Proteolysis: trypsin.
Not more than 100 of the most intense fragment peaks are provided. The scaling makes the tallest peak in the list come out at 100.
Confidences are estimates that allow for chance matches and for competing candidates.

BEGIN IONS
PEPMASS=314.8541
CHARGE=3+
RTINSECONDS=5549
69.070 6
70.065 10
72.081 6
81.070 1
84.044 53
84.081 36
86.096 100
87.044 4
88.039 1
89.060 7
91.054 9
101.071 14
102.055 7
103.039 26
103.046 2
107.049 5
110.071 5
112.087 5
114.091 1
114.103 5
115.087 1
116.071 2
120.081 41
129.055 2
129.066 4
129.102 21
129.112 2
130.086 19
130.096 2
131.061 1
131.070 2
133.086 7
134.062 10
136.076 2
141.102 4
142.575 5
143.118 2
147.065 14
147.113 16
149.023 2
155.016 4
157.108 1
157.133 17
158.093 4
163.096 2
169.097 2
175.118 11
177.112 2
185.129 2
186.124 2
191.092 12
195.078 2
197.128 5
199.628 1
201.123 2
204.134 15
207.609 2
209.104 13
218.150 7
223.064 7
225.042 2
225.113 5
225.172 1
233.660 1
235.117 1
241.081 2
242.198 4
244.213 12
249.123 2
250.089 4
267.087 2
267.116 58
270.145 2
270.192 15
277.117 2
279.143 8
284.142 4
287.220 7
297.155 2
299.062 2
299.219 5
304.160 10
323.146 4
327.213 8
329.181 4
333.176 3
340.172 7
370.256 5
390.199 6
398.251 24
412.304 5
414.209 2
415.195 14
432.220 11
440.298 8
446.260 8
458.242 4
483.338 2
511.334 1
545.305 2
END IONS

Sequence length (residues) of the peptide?
7 residues long.

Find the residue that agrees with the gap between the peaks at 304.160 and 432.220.
A difference of 128.060 is observed; it matches glutamine (Q), residue mass 128.059.

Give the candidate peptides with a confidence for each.
RLQIQER - probable

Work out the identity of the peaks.
84.04 (imm E-H2O) | 86.10 (imm L/I) | 101.07 (imm Q) | 102.06 (imm E) | 112.09 (imm R-NH3) | 129.11 (a1) | 157.11 (y1-H2O) | 158.09 (y1-NH3) | 175.12 (y1) | 199.63 (b3²⁺) | 207.61 (y3-H2O²⁺) | 242.20 (a2) | 270.19 (b2) | 304.16 (y2) | 370.26 (a3) | 398.25 (b3) | 414.21 (y3-H2O) | 415.20 (y3-NH3) | 432.22 (y3) | 483.34 (a4) | 511.33 (b4) | 545.31 (y4)

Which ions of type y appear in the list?
y1, y2, y3 and y4.